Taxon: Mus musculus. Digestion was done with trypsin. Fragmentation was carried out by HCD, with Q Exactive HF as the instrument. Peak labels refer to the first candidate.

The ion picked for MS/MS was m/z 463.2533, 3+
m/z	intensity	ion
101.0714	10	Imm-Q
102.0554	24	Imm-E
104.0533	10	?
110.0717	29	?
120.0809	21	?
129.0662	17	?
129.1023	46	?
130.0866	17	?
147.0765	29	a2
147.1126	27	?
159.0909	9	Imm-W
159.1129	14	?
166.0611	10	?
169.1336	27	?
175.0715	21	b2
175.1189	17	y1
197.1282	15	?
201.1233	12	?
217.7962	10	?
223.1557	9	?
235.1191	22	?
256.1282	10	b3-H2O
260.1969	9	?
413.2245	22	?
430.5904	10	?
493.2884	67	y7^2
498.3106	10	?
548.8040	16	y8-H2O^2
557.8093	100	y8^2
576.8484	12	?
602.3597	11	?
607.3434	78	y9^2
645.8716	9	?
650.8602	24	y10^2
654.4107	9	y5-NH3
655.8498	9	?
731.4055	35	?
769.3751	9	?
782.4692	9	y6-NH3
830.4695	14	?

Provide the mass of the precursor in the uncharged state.
Mass (neutral) 1386.738 Da, computed as (m/z − 1.00728) × 3.

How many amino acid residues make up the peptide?
A total of 11 residues.

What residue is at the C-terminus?
Arginine, written R.

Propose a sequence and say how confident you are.
SSVEWQIRQVR
Reliability: very strong

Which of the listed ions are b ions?
b2.